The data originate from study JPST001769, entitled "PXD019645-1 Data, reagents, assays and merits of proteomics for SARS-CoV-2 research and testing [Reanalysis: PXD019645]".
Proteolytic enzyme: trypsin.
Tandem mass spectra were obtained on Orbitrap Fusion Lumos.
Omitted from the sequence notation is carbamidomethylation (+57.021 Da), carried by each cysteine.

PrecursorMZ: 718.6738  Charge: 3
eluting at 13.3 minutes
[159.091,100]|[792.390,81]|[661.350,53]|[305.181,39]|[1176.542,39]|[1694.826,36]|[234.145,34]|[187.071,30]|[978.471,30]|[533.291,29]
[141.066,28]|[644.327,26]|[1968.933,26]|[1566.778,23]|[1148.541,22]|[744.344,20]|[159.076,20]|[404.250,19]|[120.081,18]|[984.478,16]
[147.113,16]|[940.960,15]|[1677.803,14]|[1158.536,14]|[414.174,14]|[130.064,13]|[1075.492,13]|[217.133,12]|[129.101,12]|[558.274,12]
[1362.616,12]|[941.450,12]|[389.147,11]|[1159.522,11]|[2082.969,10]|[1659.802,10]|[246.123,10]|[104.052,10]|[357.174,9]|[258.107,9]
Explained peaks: 147.113 is y1 | 234.145 is y2 | 305.181 is y3 | 404.250 is y4 | 533.291 is y5 | 661.350 is y6 | 792.390 is y7 | 978.471 is y8 | 1566.778 is y13 | 1694.826 is y14 | 940.960 is y15^2 | 984.478 is y16^2 | 2082.969 is y17 | 187.071 is b2 | 744.344 is b6 | 1075.492 is b9 | 1176.542 is b10 | 1362.616 is b11 | 129.101 is y1-18 | 644.327 is y6-17 | 1148.541 is y10-18 | 1677.803 is y14-17 | 1158.536 is b10-18 | 1159.522 is b10-17 | 159.076 is a2 | 258.107 is int. QE | 357.174 is int. QEV | 389.147 is int. DSW | 558.274 is int. SWQR | 104.052 is immonium M | 120.081 is immonium F | 159.091 is immonium W
Peptide: ADSWQRPFSTWMQEVASK (very strong)
PTMs: none
Explained intensity: 87%
Bonds covered: 15 of 17
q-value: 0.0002
Precursor neutral mass: 2153.000 Da
Residues whose order the peaks leave open: P7-S9